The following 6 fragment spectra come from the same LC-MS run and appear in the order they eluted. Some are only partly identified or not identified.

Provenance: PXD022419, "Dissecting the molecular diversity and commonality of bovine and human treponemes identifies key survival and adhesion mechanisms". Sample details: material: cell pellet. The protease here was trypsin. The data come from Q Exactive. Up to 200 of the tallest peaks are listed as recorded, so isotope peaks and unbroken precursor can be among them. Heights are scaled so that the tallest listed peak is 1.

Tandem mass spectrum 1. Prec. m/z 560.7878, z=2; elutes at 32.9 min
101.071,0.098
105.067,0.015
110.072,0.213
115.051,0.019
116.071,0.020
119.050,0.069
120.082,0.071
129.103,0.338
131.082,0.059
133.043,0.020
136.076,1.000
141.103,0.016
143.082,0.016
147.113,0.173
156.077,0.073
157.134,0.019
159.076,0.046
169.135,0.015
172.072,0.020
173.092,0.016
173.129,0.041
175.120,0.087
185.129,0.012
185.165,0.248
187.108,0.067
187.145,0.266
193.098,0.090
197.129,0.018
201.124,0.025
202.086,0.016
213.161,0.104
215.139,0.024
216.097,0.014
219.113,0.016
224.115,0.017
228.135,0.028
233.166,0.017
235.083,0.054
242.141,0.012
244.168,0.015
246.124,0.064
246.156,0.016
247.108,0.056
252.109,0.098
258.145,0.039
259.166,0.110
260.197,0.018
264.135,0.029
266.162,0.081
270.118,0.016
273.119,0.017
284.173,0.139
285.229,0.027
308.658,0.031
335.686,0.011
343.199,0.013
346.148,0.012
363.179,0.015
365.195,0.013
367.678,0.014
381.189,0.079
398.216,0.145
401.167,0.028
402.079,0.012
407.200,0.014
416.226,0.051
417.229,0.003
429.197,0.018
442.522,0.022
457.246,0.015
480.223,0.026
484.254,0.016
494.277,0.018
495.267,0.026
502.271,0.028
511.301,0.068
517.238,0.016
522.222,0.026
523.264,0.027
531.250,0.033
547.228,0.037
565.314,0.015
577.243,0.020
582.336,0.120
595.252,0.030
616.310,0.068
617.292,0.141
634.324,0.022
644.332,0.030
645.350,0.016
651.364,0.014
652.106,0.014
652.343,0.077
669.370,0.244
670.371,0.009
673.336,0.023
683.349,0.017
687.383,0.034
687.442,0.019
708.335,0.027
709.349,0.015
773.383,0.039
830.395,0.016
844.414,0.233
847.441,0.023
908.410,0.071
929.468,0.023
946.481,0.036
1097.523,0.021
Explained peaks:
| m/z | ion |
|---|---|
| 175.120 | y1 +R |
| 480.223 | y4 +SAM(ox) |
| 595.252 | y5 +D |
| 708.335 | y6 +I |
| 908.410 | y8 +AE |
| 213.161 | b2 +LV |
| 416.226 | y4-CH4SO |
| 531.250 | y5-CH4SO |
| 577.243 | y5-H2O |
| 773.383 | y7-CH4SO |
| 844.414 | y8-CH4SO |
| 185.165 | a2 |
| 417.229 | y4-CH4SO iso1 |
Hits:
#1 LVAEIDSAM(ox)R (fairly confident)
Modifications: oxidation on M9
Precursor neutral mass: 1119.561 Da
Likely also present: QYKVDVGGYSAINHK (3+, m/z 560.29): y1 147.113, y2 284.173, y3 398.216, y4 511.301, y5 582.336, b5 634.324, y6 669.370, y9 946.481, b10 1097.523

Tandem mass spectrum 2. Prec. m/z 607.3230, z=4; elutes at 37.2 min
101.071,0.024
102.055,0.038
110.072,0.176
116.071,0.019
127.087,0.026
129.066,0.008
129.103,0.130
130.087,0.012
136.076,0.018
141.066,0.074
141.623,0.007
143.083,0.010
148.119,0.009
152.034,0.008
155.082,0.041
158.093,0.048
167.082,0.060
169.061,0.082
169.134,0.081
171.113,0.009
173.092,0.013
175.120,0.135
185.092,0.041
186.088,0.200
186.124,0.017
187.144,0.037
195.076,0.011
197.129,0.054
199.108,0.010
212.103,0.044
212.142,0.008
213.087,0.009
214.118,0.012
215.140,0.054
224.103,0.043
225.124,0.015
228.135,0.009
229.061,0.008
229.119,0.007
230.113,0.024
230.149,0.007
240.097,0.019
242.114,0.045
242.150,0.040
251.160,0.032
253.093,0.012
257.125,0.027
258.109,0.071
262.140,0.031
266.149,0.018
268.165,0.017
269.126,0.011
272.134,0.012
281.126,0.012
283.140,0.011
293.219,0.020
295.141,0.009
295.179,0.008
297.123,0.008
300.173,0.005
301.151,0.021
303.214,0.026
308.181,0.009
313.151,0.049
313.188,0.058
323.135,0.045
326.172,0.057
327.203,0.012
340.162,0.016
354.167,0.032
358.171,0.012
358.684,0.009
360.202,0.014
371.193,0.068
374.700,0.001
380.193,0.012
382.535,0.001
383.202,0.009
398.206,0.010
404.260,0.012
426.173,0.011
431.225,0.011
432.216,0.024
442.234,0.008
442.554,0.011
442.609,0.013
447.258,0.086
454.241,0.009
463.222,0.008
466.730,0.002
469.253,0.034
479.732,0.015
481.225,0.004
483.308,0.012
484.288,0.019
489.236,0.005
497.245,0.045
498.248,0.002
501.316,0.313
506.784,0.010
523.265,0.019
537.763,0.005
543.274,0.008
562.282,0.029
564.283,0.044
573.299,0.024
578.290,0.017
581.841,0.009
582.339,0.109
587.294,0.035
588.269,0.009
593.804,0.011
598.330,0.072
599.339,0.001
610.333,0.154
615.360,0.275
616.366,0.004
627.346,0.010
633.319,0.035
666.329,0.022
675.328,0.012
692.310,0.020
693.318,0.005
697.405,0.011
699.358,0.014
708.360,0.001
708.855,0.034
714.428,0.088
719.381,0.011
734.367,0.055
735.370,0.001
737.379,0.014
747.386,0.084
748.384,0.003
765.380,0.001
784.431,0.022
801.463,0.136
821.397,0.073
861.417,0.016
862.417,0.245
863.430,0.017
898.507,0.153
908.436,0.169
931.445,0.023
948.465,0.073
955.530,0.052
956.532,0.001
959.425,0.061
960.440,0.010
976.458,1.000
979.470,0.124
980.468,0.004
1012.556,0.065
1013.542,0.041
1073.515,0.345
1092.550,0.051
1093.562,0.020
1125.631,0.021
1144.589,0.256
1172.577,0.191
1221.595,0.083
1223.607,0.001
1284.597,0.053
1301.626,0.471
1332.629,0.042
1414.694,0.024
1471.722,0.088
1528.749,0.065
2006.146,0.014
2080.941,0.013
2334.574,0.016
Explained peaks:
| m/z | ion |
|---|---|
| 175.120 | y1 +R |
| 303.214 | y2 +K |
| 404.260 | y3 +T |
| 501.316 | y4 +P |
| 251.160 | y4 2+ |
| 615.360 | y5 +N |
| 308.181 | y5 2+ |
| 714.428 | y6 +V |
| 801.463 | y7 +S |
| 898.507 | y8 +P |
| 300.173 | y8 3+ |
| 955.530 | y9 +G |
| 1012.556 | y10 +G |
| 506.784 | y10 2+ |
| 1125.631 | y11 +L |
| 272.134 | b2 +DR |
| 497.245 | b5 +GPA |
| 610.333 | b6 +L |
| 747.386 | b7 +H |
| 862.417 | b8 +D |
| 976.458 | b9 +N |
| 1073.515 | b10 +P |
| 1172.577 | b11 +V |
| 1301.626 | b12 +E |
| 1414.694 | b13 +L |
| 1471.722 | b14 +G |
| 1528.749 | b15 +G |
| 158.093 | y1-NH3 |
| 483.308 | y4-H2O |
| 484.288 | y4-NH3 |
| 598.330 | y5-NH3 |
| 697.405 | y6-NH3 |
| 784.431 | y7-NH3 |
| 959.425 | b9-NH3 |
| 479.732 | b9-H2O 2+ |
| 578.290 | b11-NH3 2+ |
| 1284.597 | b12-NH3 |
| 469.253 | a5 |
| 582.339 | a6 |
| 948.465 | a9 |
| 1144.589 | a11 |
| 127.087 | internal GP-CO |
| 155.082 | internal GP |
| 167.082 | internal PS-H2O |
| 169.134 | internal PV-CO |
| 171.113 | internal LG |
| 185.092 | internal PS |
| 186.124 | internal VN-CO |
| 197.129 | internal PV |
| 199.108 | internal PT |
| 212.103 | internal NP |
| 214.118 | internal VN |
| 224.103 | internal GPS-H2O |
| 228.135 | internal LGG |
| 229.119 | internal VE |
| 230.149 | internal TK |
| 242.114 | internal GPS |
| 253.093 | internal HD |
| 283.140 | internal SVN-H2O |
| 295.141 | internal NPT-H2O |
| 301.151 | internal SVN |
| 313.151 | internal NPT |
| 326.172 | internal PVE |
| 327.203 | internal PTK |
| 398.206 | internal PSVN |
| 102.055 | imm E |
| 110.072 | imm H |
| 498.248 | b5 iso1 |
| 599.339 | y5-NH3 iso1 |
| 616.366 | y5 iso1 |
| 748.384 | b7 iso1 |
| 956.532 | y9 iso1 |
Hits:
#1 DRGPALHDNPVELGGPSVNPTKR (confident)
Modifications: none
Precursor neutral mass: 2425.263 Da

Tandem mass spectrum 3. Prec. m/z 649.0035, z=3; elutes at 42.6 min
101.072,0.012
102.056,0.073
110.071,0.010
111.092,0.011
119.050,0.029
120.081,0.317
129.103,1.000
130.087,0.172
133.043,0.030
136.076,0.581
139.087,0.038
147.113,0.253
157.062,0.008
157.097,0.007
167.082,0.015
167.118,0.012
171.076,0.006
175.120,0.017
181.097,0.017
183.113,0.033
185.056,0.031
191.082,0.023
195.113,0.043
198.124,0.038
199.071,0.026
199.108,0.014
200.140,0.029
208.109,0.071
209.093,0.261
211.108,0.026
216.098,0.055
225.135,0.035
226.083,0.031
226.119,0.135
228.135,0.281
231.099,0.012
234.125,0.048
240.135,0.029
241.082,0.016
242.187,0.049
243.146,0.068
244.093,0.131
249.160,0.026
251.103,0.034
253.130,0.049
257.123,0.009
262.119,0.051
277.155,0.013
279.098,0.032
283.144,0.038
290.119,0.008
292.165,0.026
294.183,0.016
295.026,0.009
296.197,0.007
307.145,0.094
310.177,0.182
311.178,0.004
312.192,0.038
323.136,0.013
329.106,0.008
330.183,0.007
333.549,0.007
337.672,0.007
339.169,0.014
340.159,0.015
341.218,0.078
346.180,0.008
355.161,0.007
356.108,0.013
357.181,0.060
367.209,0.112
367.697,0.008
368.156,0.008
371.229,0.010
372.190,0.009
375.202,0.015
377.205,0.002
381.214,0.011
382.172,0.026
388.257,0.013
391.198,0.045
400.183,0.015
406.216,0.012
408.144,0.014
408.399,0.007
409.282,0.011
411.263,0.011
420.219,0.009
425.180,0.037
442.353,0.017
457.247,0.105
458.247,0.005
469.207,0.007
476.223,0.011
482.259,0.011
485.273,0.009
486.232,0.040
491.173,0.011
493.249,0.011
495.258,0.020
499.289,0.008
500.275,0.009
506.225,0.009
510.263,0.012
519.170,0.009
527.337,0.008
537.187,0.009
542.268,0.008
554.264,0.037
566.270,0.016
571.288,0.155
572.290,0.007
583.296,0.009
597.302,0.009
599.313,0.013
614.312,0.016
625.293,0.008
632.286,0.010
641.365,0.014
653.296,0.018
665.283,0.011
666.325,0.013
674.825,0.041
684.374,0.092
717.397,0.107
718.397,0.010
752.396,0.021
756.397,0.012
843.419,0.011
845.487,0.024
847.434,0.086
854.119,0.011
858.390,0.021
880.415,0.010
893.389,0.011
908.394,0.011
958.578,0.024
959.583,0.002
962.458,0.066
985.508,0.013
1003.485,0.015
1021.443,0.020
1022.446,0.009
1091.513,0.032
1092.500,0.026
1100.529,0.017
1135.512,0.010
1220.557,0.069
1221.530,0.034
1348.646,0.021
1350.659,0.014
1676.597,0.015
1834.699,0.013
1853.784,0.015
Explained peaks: none made
Hits: not identified
Precursor neutral mass: 1943.989 Da

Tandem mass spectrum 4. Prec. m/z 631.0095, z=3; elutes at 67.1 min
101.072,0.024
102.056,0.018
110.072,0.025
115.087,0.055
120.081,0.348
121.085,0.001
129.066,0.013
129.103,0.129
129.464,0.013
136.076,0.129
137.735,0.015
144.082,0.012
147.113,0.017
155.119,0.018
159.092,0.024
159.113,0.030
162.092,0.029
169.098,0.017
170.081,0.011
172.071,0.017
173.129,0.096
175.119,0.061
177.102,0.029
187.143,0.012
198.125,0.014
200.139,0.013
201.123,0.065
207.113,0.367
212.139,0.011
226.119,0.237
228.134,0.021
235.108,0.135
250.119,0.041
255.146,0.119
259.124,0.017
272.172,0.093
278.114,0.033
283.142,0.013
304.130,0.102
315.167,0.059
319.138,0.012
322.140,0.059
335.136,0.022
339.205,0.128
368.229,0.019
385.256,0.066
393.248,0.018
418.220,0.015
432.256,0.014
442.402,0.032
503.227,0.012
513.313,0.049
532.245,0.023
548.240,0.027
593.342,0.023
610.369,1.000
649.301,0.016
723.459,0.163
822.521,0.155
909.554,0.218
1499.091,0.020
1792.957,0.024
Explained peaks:
| m/z | ion |
|---|---|
| 175.119 | y1 +R |
| 272.172 | y2 +P |
| 385.256 | y3 +L |
| 513.313 | y4 +Q |
| 610.369 | y5 +P |
| 723.459 | y6 +L |
| 822.521 | y7 +V |
| 909.554 | y8 +S |
| 235.108 | b2 +SF |
| 322.140 | b3 +S |
| 255.146 | y2-NH3 |
| 368.229 | y3-NH3 |
| 593.342 | y5-NH3 |
| 304.130 | b3-H2O |
| 532.245 | b5-NH3 |
| 207.113 | a2 |
| 172.071 | internal GN |
| 173.129 | internal SI-CO |
| 198.125 | internal PQ-CO |
| 200.139 | internal IN-CO |
| 201.123 | internal SI |
| 226.119 | internal PQ |
| 228.134 | internal IN |
| 250.119 | internal NY-CO |
| 278.114 | internal NY |
| 315.167 | internal SIN |
| 335.136 | internal NYG |
| 339.205 | internal LPQ |
| 101.072 | imm Q |
| 120.081 | imm F |
| 136.076 | imm Y |
| 121.085 | imm F iso1 |
Hits:
#1 SFSINYGNVSVLPQLPR (confident)
Modifications: none
Precursor neutral mass: 1890.007 Da

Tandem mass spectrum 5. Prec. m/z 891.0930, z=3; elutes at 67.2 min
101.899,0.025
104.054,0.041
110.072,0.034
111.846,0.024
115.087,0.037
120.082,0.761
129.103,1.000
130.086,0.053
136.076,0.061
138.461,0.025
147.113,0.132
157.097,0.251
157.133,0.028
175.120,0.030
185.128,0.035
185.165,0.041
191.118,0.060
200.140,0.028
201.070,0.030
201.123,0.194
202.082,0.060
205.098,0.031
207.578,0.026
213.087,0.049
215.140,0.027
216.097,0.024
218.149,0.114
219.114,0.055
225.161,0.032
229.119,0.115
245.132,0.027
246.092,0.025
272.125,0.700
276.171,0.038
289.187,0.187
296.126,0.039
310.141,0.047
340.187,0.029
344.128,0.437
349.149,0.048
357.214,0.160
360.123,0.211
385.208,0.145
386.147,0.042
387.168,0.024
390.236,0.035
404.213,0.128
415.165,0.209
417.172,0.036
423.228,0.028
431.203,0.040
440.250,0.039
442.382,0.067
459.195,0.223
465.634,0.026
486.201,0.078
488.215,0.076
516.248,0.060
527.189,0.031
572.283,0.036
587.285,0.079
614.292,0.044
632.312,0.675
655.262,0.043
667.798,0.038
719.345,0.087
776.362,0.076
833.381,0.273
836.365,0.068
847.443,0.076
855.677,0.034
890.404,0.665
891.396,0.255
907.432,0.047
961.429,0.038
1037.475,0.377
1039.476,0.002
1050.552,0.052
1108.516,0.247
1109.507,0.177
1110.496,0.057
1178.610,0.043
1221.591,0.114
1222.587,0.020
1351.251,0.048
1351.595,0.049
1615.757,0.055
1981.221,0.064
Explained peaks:
| m/z | ion |
|---|---|
| 147.113 | y1 +K |
| 218.149 | y2 +A |
| 289.187 | y3 +A |
| 404.213 | y4 +D |
| 632.312 | y6 +PM |
| 719.345 | y7 +S |
| 776.362 | y8 +G |
| 833.381 | y9 +G |
| 1037.475 | y11 +FG |
| 1108.516 | y12 +A |
| 1221.591 | y13 +I |
| 157.097 | b2 +GV |
| 272.125 | b3 +D |
| 385.208 | b4 +L |
| 516.248 | b5 +M |
| 130.086 | y1-NH3 |
| 200.140 | y2-H2O |
| 201.123 | y2-NH3 |
| 614.292 | y6-H2O |
| 667.798 | b12-NH3 2+ |
| 129.103 | a2 |
| 357.214 | a4 |
| 157.133 | internal IA-CO |
| 185.128 | internal IA |
| 191.118 | internal AF-CO |
| 202.082 | internal NS |
| 205.098 | internal FG |
| 213.087 | internal PD |
| 219.114 | internal AF |
| 229.119 | internal DL |
| 245.132 | internal LM |
| 246.092 | internal MN |
| 276.171 | internal FK |
| 344.128 | internal PMD |
| 349.149 | internal NSF |
| 360.123 | internal PDM(ox) |
| 415.165 | internal PMDA |
| 459.195 | internal PDM(ox)V |
| 486.201 | internal PMDAA |
| 488.215 | internal KPDM(ox) |
| 104.054 | imm M |
| 120.082 | imm F |
| 1222.587 | y13 iso1 |
Hits:
#1 GVDLMNSFKPDM(ox)VIAFGGGSPMDAAK (fairly confident)
Modifications: oxidation on M12
Precursor neutral mass: 2670.257 Da

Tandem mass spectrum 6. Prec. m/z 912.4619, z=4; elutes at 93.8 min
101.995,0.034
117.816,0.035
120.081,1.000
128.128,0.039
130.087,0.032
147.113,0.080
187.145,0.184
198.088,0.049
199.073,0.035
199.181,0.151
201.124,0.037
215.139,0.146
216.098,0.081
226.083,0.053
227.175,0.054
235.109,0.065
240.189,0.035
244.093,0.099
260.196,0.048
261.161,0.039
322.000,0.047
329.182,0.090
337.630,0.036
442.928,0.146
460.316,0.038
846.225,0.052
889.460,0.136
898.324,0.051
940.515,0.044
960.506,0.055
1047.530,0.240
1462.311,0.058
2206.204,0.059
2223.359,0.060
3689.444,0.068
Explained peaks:
| m/z | ion |
|---|---|
| 147.113 | y1 +K |
| 260.196 | y2 +I |
| 187.145 | y3 2+ +L |
| 460.316 | y4 +S |
| 889.460 | y8 |
| 960.506 | y9 +A |
| 1047.530 | y10 +S |
| 215.139 | b2 +LT |
| 130.087 | y1-NH3 |
| 198.088 | internal NT-H2O |
| 199.181 | internal LI-CO |
| 201.124 | internal LS |
| 216.098 | internal NT |
| 226.083 | internal EN-H2O |
| 227.175 | internal LI |
| 235.109 | internal SF |
| 244.093 | internal EN |
| 261.161 | internal FL |
| 329.182 | internal TIN |
| 120.081 | imm F |
Hits:
#1 LTENSFLSSAAFITINTINESAFQSANEADSLIK (tentative)
Precursor neutral mass: 3645.818 Da